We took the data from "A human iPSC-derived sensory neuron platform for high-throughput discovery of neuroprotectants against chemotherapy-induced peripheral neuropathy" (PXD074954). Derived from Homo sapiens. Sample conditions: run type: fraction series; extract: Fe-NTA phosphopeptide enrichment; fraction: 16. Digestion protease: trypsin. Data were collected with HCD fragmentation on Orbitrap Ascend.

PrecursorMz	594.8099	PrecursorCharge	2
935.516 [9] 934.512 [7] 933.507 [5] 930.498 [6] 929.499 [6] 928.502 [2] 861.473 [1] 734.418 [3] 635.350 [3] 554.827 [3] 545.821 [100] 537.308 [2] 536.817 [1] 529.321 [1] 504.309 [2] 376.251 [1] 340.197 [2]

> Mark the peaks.
376.251 (b1), 504.309 (b2), 635.350 (b3), 734.418 (b4), 545.821 (precursor-H3PO4^2)

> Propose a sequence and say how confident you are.
(+304.21)-AQMVLS(+79.97)R (confidence 95%)

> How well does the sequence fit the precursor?
Against the calculated m/z of 594.8102, the error is -0.5 ppm.

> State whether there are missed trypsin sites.
No missed sites.

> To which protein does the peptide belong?
Protein scribble homolog (SCRIB, Q14160), residues 1516 to 1522.

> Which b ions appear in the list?
b1, b2, b3 and b4.